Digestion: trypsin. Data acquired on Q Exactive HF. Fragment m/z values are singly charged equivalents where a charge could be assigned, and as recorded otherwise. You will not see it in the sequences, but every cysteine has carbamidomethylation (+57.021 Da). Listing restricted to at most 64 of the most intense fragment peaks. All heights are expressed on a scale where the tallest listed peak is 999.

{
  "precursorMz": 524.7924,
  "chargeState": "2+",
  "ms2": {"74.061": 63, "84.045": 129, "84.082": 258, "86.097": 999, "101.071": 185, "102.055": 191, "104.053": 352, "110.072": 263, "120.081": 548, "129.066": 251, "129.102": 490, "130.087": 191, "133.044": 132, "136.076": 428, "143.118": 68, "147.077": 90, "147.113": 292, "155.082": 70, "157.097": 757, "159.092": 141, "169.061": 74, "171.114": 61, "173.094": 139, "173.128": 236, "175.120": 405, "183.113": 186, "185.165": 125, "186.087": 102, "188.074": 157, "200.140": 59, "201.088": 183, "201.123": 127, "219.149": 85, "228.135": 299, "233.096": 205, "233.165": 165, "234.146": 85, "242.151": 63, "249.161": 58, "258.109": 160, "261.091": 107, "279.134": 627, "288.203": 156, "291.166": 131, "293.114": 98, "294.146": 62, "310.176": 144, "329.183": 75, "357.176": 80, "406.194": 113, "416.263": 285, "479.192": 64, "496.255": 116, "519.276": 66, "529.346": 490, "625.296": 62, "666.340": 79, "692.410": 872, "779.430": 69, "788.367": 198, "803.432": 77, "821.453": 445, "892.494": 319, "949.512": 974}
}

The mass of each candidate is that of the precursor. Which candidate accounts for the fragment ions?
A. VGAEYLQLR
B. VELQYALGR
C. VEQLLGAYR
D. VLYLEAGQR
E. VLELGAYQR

Result: A, VGAEYLQLR.

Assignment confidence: high, 99%
Fragment matches: 175.12 y1, 288.20 y2, 416.26 y3, 529.35 y4, 692.41 y5, 821.45 y6, 892.49 y7, 949.51 y8, 157.10 b2, 228.14 b3, 357.18 b4, 129.10 a2, 200.14 a3, 329.18 a4, 129.07 int. GA, 173.09 int. AE-CO, 201.09 int. AE, 242.15 int. LQ, 258.11 int. GAE, 293.11 int. EY, 84.05 Imm-E-H2O, 86.10 Imm-L/I, 101.07 Imm-Q, 102.06 Imm-E, 136.08 Imm-Y